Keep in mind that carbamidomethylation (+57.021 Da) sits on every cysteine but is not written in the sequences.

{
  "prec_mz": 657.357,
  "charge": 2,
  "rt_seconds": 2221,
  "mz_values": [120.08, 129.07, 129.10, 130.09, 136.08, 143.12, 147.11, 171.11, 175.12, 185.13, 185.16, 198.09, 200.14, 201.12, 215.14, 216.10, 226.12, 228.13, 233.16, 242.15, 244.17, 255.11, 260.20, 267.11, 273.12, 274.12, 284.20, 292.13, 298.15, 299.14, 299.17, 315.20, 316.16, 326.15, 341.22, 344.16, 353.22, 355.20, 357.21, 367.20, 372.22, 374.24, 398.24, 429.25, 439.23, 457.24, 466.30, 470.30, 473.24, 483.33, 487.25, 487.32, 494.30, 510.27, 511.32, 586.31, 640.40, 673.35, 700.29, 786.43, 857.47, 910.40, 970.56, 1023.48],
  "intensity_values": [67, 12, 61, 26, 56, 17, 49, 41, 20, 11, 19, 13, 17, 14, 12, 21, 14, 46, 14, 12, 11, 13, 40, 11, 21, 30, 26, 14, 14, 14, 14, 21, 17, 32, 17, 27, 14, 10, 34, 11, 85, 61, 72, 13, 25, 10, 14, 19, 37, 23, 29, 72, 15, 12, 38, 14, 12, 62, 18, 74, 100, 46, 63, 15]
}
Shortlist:
- AGSGALALSVDGPAK - 0.99
Monoisotopic mass: 1312.6987 Da
Share of listed intensity explained: 47%
Backbone bonds with an ion: 12 of 14
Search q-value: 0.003
Specificity: one end was not made by the enzyme
Order not shown by the fragments: A1-G2, P13-A14
What each peak is:
- b2+, 129.07
- y1-H2O+, 129.10
- y1-NH3+, 130.09
- y1+, 147.11
- int AL, 185.13
- b3-H2O+, 198.09
- y2-H2O+, 200.14
- y2-NH3+, 201.12
- b3+, 216.10
- int GPA, 226.12
- int GAL, 242.15
- b4-H2O+, 255.11
- b4+, 273.12
- y3+, 315.20
- a5+, 316.16
- b5-H2O+, 326.15
- b5+, 344.16
- y4-NH3+, 355.20
- y4+, 372.22
- a6+, 429.25
- b6-H2O+, 439.23
- b6+, 457.24
- y5+, 487.25
- b7-H2O+, 510.27
- y6+, 586.31
- y7+, 673.35
- y8+, 786.43
- y9+, 857.47
- y10+, 970.56

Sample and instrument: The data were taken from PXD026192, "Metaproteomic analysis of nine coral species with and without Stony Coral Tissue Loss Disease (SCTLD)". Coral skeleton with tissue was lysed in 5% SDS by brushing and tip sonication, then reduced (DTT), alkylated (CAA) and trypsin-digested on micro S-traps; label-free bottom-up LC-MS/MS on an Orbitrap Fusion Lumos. Experimental condition: organism: Meandrina meandrites; material: coral nubbin (tissue with skeleton). Peptides were generated by digestion with trypsin. Source instrument: Orbitrap Fusion Lumos.